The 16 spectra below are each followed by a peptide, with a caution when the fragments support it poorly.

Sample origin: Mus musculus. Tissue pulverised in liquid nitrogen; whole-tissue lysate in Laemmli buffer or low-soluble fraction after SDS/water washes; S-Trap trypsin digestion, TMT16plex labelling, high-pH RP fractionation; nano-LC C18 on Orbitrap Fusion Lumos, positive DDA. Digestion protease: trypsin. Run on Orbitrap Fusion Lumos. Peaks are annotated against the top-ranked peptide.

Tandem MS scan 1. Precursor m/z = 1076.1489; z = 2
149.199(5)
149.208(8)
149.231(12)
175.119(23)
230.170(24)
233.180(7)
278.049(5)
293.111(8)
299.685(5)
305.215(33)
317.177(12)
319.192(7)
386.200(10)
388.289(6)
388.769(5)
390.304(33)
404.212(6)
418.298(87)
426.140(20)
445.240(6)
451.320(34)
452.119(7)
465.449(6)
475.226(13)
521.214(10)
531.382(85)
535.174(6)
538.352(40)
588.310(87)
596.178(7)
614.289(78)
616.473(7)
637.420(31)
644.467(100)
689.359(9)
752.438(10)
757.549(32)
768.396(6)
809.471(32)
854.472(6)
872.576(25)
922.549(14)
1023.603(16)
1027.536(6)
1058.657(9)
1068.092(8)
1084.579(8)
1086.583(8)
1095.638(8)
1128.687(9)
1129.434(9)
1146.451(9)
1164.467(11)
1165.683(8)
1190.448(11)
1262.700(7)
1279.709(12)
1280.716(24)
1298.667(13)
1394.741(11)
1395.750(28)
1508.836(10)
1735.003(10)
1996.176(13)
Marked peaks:
y1: 451.320
y2: 538.352
y3: 637.420
y4: 752.438
y5: 809.471
y6: 922.549
y7: 1023.603
y9: 1165.683
y10: 1279.709
y11: 1394.741
b1: 418.298
b2: 531.382
b3: 644.467
b4: 757.549
b5: 872.576
b8: 1128.687
y10-NH3: 1262.700
y11-NH3^2+: 689.359
a1: 390.304
a3: 616.473
tag ion: 305.215
Matches: {"[TMTpro]-LLLIN[Deamidated]NAATLGDVSK[TMTpro]": 0.99}
Intensity explained: 52% | Neutral mass: 2150.283 Da | Stretches of unproven order: none

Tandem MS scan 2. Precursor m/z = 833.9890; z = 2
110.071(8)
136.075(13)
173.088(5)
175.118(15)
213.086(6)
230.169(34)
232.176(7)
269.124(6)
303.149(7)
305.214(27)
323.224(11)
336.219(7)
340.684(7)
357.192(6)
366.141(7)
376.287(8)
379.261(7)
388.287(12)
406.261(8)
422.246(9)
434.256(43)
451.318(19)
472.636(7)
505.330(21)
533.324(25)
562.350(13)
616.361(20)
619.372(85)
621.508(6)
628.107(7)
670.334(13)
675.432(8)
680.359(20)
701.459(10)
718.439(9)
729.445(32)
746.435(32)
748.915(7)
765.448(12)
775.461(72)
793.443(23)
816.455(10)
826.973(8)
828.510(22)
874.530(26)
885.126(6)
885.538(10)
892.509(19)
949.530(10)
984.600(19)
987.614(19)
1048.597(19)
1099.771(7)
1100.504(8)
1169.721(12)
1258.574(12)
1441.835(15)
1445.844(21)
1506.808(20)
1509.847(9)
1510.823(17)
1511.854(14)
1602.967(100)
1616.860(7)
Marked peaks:
y1: 451.318
y2: 562.350
y3: 619.372
y4: 718.439
y5: 775.461
y6: 874.530
y7: 987.614
b1: 434.256
b2: 533.324
b3: 680.359
b4: 793.443
b5: 892.509
b6: 949.530
b7: 1048.597
y9-CH4SO: 1169.721
b3-CH4SO: 616.361
b4-CH4SO: 729.445
b5-CH4SO: 828.510
b6-CH4SO: 885.538
b7-CH4SO: 984.600
a1: 406.261
a2: 505.330
a4: 765.448
tag ion: 305.214
Matches: {"[TMTpro]-EVM[Oxidation]IVGVGE[Dehydrated]K[TMTpro]": 0.90}
Intensity explained: 53% | Neutral mass: 1665.963 Da | Stretches of unproven order: none

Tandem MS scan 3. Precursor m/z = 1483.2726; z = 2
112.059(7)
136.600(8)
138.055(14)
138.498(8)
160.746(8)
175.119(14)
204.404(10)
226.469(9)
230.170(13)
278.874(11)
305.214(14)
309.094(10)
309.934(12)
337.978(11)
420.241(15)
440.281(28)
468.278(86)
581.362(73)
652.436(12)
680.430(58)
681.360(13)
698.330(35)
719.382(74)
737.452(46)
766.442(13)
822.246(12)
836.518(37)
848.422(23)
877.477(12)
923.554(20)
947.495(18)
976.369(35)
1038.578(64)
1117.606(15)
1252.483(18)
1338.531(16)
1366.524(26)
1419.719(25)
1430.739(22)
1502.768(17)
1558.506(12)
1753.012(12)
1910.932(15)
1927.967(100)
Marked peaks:
y1: 175.119
y6: 719.382
y7: 848.422
y8: 947.495
y10: 1117.606
y13: 1430.739
y18: 1927.967
b1: 468.278
b2: 581.362
b3: 680.430
b4: 737.452
b5: 836.518
b6: 923.554
b7: 1038.578
y18-NH3: 1910.932
a1: 440.281
a3: 652.436
tag ion: 305.214
Matches: {"[TMTpro]-YLVGVSDPNSQAGQQGLVEPTQFAR": 0.99}
Intensity explained: 65% | Neutral mass: 2964.531 Da | Cleavage: one end was not made by the enzyme | Stretches of unproven order: P8-A12, G13-Q15, G16-L17, P20-A24

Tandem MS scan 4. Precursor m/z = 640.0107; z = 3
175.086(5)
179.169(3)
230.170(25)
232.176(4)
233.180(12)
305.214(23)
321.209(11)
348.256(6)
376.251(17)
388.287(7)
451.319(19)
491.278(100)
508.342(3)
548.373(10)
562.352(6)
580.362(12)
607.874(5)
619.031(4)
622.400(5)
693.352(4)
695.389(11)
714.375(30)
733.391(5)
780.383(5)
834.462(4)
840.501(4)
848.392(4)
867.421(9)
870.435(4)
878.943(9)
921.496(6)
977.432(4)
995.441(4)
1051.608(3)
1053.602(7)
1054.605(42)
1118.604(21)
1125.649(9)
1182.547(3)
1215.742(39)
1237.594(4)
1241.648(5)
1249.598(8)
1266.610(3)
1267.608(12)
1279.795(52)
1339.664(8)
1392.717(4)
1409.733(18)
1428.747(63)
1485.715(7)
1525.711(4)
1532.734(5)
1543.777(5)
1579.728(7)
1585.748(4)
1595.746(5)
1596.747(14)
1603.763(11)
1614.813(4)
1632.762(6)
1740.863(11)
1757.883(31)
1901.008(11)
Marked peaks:
y1: 451.319
y2: 580.362
y3: 695.389
y6: 1051.608
y9^2+: 714.375
b1: 376.251
b2: 491.278
b3: 693.352
b4: 780.383
b5: 867.421
y2-H2O: 562.352
y4-NH3: 834.462
y5-NH3: 921.496
y9-H2O: 1409.733
a1: 348.256
tag ion: 305.214
Matches: {"[TMTpro]-ADW[Oxidation]SSLSRDEK[TMTpro]": 0.75}
Neutral mass: 1917.010 Da

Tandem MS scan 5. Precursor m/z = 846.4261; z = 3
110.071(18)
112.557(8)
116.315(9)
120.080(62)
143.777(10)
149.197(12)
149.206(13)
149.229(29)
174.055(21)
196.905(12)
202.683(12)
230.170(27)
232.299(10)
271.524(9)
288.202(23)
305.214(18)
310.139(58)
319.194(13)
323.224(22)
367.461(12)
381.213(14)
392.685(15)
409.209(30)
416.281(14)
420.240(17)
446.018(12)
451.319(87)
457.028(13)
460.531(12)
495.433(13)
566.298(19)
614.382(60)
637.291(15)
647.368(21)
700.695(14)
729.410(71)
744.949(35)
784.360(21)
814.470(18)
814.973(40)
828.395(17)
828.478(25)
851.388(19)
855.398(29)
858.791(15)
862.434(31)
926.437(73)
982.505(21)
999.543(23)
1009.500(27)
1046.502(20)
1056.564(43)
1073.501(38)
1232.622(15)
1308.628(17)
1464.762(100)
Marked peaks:
y1: 451.319
y2: 614.382
y3: 729.410
y4: 828.478
y6: 999.543
y7: 1056.564
y11: 1464.762
b2: 566.298
b3: 784.360
b4: 855.398
b5: 926.437
b6: 1073.501
b5-CH4SO: 862.434
b6-CH4SO: 1009.500
PPD internal: 310.139
PPDV internal: 409.209
F immonium: 120.080
tag ion: 305.214
Matches: {"[TMTpro]-NM[Oxidation]W[Dioxidation]AAFPPDVGGNVDYK[TMTpro]": 0.90}
Intensity explained: 56% | Neutral mass: 2536.256 Da | Stretches of unproven order: N1-M2, P7-V10, G12-N13

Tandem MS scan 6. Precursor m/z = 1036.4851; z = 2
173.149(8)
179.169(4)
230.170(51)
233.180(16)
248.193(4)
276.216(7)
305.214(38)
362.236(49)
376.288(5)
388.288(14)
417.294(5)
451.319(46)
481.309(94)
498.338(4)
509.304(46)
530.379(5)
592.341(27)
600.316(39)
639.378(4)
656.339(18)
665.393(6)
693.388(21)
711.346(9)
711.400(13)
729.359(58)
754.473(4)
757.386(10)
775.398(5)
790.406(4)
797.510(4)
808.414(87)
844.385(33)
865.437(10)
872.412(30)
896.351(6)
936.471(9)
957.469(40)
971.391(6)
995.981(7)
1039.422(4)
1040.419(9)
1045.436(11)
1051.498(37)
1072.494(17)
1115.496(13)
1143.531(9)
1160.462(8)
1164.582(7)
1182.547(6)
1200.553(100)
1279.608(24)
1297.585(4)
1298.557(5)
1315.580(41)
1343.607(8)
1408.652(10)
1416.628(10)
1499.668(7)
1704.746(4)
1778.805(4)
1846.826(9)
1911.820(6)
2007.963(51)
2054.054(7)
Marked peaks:
y1: 451.319
y2: 600.316
y3: 729.359
y4: 844.385
y5: 957.469
y6: 1072.494
y7: 1143.531
y8: 1200.553
y9: 1315.580
y10: 1416.628
b1: 362.236
b2: 509.304
b3: 656.339
b4: 757.386
b5: 872.412
b8: 1115.496
b10: 1343.607
y3-H2O: 711.346
y8-H2O: 1182.547
y9-NH3: 1298.557
y11-CH4SO: 1499.668
b3-CH4SO: 592.341
b4-CH4SO: 693.388
b5-CH4SO: 808.414
b6-CH4SO: 865.437
b7-CH4SO: 936.471
b8-CH4SO: 1051.498
b9-CH4SO: 1164.582
b10-CH4SO: 1279.608
b11-CH4SO: 1408.652
a2: 481.309
tag ion: 305.214
Matches: {"[+304.2071]-GFM[+15.9949]TN[+0.9840]GADIDEC[+45.9877]K[+304.2071]": 0.90}
Neutral mass: 2070.956 Da

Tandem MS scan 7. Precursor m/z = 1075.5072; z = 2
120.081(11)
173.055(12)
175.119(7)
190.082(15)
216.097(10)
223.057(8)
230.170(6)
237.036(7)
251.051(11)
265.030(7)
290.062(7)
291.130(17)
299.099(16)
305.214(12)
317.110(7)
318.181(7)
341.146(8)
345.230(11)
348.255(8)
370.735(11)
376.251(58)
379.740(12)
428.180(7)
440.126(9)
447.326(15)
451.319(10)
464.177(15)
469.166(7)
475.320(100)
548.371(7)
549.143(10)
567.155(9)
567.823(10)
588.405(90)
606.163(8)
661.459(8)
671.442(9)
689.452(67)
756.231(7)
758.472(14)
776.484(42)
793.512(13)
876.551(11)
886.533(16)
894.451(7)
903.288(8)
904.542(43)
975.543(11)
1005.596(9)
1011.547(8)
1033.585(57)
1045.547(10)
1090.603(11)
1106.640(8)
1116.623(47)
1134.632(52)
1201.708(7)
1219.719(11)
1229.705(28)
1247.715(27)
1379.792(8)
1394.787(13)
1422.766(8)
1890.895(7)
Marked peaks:
y2: 190.082
y3: 291.130
y4: 440.126
y8: 756.231
b1: 376.251
b2: 475.320
b3: 588.405
b4: 689.452
b5: 776.484
b6: 904.542
b7: 1033.585
b8: 1134.632
b9: 1247.715
b10: 1394.787
y2-NH3: 173.055
b4-H2O: 671.442
b5-H2O: 758.472
b6-H2O: 886.533
b8-H2O: 1116.623
b9-H2O: 1229.705
a1: 348.255
a2: 447.326
a4: 661.459
a6: 876.551
a7: 1005.596
a8: 1106.640
a9: 1219.719
SQ internal: 216.097
C[+45.9877]T-CO internal: 223.057
DC[+45.9877]-CO internal: 237.036
C[+45.9877]T internal: 251.051
DC[+45.9877] internal: 265.030
GGSD internal: 317.110
LFG internal: 318.181
F immonium: 120.081
tag ion: 305.214
Matches: {"[+304.2071]-AVLTSQETLFGGSDC[+45.9877]TGN": 0.90}
Neutral mass: 2149.000 Da

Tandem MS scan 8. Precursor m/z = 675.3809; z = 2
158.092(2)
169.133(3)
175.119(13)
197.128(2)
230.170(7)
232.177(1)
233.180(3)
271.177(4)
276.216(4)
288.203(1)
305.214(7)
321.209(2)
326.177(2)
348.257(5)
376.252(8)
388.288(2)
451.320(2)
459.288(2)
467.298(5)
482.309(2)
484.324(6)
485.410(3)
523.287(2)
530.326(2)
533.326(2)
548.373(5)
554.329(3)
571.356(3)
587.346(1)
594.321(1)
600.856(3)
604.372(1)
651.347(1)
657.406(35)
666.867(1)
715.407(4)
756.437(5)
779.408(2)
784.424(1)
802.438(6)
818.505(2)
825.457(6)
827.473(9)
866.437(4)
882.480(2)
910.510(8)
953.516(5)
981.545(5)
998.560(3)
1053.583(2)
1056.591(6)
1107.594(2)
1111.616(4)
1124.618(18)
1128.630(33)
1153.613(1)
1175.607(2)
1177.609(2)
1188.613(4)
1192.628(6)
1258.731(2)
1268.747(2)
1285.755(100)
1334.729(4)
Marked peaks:
y1: 175.119
y2: 288.203
y4: 484.324
y5: 571.356
y7: 756.437
y8: 827.473
b1: 376.252
b2: 523.287
b3: 594.321
b4: 651.347
b5: 779.408
b6: 866.437
y1-NH3: 158.092
y2-NH3: 271.177
y4-NH3: 467.298
y5-NH3: 554.329
y9-CH4SO: 910.510
b2-CH4SO: 459.288
b3-CH4SO: 530.326
b4-CH4SO: 587.346
b5-CH4SO: 715.407
b6-CH4SO: 802.438
b8-CH4SO: 998.560
a1: 348.257
precursor-NH3^2+: 666.867
tag ion: 305.214
Matches: {"[TMTpro]-AM[Oxidation]AGQSPVLR": 0.99}
Intensity explained: 27% | Neutral mass: 1348.747 Da | Cleavage: one end was not made by the enzyme | Stretches of unproven order: P7-V8

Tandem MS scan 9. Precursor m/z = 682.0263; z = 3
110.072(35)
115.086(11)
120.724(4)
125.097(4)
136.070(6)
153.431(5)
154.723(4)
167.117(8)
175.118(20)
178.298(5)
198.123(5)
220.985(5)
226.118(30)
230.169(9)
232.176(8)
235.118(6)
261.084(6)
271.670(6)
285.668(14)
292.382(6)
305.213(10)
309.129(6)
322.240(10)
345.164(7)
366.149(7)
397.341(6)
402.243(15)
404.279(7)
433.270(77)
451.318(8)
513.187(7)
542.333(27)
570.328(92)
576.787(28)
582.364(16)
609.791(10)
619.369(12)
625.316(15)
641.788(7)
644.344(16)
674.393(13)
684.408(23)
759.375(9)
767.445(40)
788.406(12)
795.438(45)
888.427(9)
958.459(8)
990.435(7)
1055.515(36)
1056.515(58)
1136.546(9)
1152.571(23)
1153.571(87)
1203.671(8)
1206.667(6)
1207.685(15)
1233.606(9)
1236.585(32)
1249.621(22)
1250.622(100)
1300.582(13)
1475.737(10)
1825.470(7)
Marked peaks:
y1: 175.118
y3: 402.243
y5: 644.344
y6: 759.375
y8: 958.459
y9: 1055.515
y10: 1152.571
y10^2+: 576.787
y11: 1249.621
y11^2+: 625.316
b1: 433.270
b2: 570.328
b2^2+: 285.668
b4: 795.438
a2: 542.333
a4: 767.445
PQ-CO internal: 198.123
PQ internal: 226.118
HP internal: 235.118
H immonium: 110.072
tag ion: 305.213
Matches: {"[TMTpro]-QHPQPPPAQN[Deamidated]QNQVR": 0.95}
Intensity explained: 49% | Neutral mass: 2043.057 Da | Stretches of unproven order: P3-Q4, A8-Q9, Q11-N12, Q13-V14

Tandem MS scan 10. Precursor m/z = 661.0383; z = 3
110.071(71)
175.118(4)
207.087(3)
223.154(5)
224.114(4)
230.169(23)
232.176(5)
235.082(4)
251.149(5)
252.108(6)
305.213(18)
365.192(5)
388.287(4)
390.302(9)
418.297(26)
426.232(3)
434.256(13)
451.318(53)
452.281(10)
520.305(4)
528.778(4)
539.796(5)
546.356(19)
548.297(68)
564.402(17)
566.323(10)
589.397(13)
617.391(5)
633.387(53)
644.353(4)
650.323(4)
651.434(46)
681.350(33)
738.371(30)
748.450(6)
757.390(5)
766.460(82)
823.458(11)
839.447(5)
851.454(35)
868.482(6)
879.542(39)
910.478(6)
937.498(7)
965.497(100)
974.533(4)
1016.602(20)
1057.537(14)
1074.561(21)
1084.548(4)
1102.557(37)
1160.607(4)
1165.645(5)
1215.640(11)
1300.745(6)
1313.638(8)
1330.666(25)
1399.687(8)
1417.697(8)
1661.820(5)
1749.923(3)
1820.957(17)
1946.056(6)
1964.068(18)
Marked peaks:
y1: 451.318
y2: 564.402
y3: 651.434
y4: 766.460
y5: 879.542
y6: 1016.602
y9: 1300.745
y9^3+: 434.256
b1: 452.281
b2: 566.323
b3: 681.350
b4: 738.371
b5: 851.454
b6: 965.497
b7: 1102.557
b8: 1215.640
b9: 1330.666
b10: 1417.697
y4-H2O: 748.450
b7-H2O: 1084.548
b9-NH3: 1313.638
b10-H2O: 1399.687
a5: 823.458
a6: 937.498
a7: 1074.561
HL-CO internal: 223.154
NH-CO internal: 224.114
HL internal: 251.149
NH internal: 252.108
LNH internal: 365.192
H immonium: 110.071
tag ion: 305.213
Matches: {"[TMTpro]-FNDGLNHLDSLK[TMTpro]": 0.99}
Intensity explained: 68% | Neutral mass: 1980.093 Da | Cleavage: one end was not made by the enzyme | Stretches of unproven order: none

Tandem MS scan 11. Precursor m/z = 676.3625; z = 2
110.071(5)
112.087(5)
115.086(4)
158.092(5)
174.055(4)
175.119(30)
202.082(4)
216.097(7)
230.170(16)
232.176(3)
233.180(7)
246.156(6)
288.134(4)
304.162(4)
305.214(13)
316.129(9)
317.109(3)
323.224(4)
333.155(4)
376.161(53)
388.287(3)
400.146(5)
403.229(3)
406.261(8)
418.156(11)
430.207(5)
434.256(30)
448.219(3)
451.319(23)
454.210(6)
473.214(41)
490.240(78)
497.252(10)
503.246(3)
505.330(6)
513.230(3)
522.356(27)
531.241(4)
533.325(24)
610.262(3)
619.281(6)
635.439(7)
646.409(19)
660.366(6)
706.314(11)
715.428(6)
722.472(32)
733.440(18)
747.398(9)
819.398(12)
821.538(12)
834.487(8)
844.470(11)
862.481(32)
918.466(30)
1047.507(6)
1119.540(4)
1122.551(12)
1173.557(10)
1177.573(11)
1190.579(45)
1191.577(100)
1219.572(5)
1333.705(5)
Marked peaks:
y1: 175.119
y3: 490.240
y4: 619.281
y5: 706.314
y6: 819.398
y7: 918.466
b1: 434.256
b2: 533.325
b3: 646.409
b4: 733.440
b5: 862.481
y1-NH3: 158.092
y2-NH3: 376.161
y3-NH3: 473.214
b4-H2O: 715.428
b5-H2O: 844.470
a1: 406.261
a2: 505.330
a5: 834.487
PW[Dioxidation]-CO internal: 288.134
PW[Dioxidation] internal: 316.129
R-NH3 immonium: 112.087
tag ion: 305.214
Matches: {"[TMTpro]-EVLSEPW[Dioxidation]R": 0.90}
Intensity explained: 51% | Neutral mass: 1350.710 Da | Stretches of unproven order: P6-W7

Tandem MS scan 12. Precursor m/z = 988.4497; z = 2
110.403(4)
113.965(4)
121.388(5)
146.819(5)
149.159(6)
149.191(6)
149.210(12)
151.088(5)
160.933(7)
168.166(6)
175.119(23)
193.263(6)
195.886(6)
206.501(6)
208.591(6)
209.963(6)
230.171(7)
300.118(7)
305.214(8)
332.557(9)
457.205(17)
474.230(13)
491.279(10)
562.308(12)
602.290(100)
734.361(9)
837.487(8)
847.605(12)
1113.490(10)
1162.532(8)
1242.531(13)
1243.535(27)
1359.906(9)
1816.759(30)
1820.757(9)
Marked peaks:
y1: 175.119
y4: 474.230
y6: 602.290
y12: 1113.490
y13: 1242.531
b2: 491.279
b3: 562.308
b5: 734.361
b10: 1162.532
y4-NH3: 457.205
P[Oxidation]GE internal: 300.118
tag ion: 305.214
Matches: {"[TMTpro]-GEAGDEGNAGPDGAP[Oxidation]GER": 0.40}
Neutral mass: 1974.885 Da

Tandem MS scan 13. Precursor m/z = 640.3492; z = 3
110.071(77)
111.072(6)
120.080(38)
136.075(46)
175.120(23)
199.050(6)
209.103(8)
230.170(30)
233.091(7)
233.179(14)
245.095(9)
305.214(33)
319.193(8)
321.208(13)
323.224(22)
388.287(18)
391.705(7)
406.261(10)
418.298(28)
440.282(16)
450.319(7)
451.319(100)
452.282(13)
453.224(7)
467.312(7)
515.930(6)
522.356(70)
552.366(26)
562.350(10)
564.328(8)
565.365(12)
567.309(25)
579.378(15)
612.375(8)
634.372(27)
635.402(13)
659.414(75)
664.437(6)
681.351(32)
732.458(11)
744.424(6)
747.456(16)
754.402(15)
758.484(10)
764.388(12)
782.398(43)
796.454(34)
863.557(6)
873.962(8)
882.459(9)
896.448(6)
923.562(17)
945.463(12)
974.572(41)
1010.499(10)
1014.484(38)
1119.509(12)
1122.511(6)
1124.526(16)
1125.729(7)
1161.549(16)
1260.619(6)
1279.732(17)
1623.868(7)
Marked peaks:
y1: 451.319
y2: 522.356
y3: 659.414
y4: 758.484
y6: 974.572
b1: 452.282
b2: 567.309
b3: 681.351
b4: 782.398
b5: 945.463
b6: 1014.484
b7: 1161.549
b8: 1260.619
b4-H2O: 764.388
a4: 754.402
HA internal: 209.103
YS[Dehydrated] internal: 233.091
S[Dehydrated]FVH internal: 453.224
H immonium: 110.071
F immonium: 120.080
Y immonium: 136.075
tag ion: 305.214
Matches: {"[TMTpro]-FDNTYS[Dehydrated]FVHAK[TMTpro]": 0.90}
Intensity explained: 57% | Neutral mass: 1918.026 Da | Stretches of unproven order: none

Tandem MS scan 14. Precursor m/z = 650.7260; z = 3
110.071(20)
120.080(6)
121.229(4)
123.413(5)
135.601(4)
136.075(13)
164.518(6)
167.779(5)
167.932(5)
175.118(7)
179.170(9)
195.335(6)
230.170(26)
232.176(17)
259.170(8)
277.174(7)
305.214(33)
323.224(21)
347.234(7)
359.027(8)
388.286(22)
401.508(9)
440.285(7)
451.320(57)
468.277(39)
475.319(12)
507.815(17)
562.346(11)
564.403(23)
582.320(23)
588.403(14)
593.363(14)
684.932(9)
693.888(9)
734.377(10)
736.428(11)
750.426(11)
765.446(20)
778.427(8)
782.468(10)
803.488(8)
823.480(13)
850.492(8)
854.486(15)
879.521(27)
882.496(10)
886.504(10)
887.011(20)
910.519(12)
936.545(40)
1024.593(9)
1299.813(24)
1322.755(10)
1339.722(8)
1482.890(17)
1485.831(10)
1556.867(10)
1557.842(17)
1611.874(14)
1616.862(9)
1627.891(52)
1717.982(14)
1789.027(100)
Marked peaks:
y1: 451.320
y2: 564.403
y3: 782.468
y4: 879.521
y5: 936.545
y6^2+: 684.932
y7: 1482.890
b1: 468.277
b2: 582.320
b3^2+: 507.815
b6^2+: 693.888
b7^2+: 750.426
y3-NH3: 765.446
a1: 440.285
Y immonium: 136.075
tag ion: 305.214
Matches: {"[TMTpro]-YNK[TMTpro]GPW[Dioxidation]LK[TMTpro]": 0.90}
Intensity explained: 35% | Neutral mass: 1949.156 Da | Stretches of unproven order: none

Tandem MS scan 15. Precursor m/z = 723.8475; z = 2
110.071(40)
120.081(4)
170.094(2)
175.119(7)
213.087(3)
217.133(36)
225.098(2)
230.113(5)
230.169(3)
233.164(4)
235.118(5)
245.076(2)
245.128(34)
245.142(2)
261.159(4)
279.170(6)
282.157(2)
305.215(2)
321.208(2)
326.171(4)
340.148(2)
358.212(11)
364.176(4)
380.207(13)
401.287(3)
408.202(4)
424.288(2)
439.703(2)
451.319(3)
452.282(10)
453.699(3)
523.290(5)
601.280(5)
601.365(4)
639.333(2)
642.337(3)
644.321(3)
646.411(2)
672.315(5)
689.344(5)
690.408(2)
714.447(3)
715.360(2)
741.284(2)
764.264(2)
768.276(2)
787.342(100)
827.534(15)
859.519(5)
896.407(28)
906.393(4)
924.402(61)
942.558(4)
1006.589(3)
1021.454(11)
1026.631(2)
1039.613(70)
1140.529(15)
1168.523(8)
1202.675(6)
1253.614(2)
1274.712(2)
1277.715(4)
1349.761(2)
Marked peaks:
y2: 279.170
y4: 523.290
b1: 452.282
b2: 601.280
b3: 672.315
b4: 787.342
b5: 924.402
b6: 1021.454
b7: 1168.523
y2-H2O: 261.159
b5-H2O: 906.393
b5-H2O^2+: 453.699
a1: 424.288
a3: 644.321
a5: 896.407
a7: 1140.529
PF-CO internal: 217.133
HP internal: 235.118
PF internal: 245.128
PFL internal: 358.212
H immonium: 110.071
F immonium: 120.081
tag ion: 305.215
Matches: {"[+304.2071]-FC[+45.9877]ADHPFLF": 0.85}
Neutral mass: 1445.680 Da

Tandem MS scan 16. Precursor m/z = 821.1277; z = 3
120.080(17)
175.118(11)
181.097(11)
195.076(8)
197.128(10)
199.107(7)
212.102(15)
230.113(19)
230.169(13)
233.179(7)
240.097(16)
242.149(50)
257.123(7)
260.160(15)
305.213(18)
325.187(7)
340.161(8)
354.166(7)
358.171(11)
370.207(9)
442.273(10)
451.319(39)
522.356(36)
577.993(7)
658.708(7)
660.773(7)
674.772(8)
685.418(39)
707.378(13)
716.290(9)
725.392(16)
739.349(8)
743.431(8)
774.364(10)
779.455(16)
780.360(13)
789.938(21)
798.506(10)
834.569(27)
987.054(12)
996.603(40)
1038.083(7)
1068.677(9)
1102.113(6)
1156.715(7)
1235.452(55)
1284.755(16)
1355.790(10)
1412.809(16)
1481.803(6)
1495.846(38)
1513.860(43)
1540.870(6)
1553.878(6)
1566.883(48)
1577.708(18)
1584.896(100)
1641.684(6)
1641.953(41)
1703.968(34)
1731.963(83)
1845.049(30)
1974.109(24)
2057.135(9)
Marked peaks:
y2: 260.160
b2: 834.569
b4: 1068.677
b6: 1284.755
b7: 1355.790
b8: 1412.809
b9: 1513.860
b10: 1584.896
b11: 1731.963
b12: 1845.049
b13^2+: 987.054
y2-H2O: 242.149
y3-H2O: 370.207
b9-H2O: 1495.846
b10-H2O: 1566.883
b14-NH3: 2057.135
a11: 1703.968
AGT-H2O internal: 212.102
AGT internal: 230.113
QTQ-H2O internal: 340.161
QTQ internal: 358.171
F immonium: 120.080
tag ion: 305.213
Matches: {"[TMTpro]-PK[TMTpro]PHSEAGTAFIQTQQL": 0.99}
Intensity explained: 51% | Neutral mass: 2460.361 Da | Cleavage: one end was not made by the enzyme | Stretches of unproven order: P1-K2, P3-H4, S5-E6, T14-Q15, Q16-L17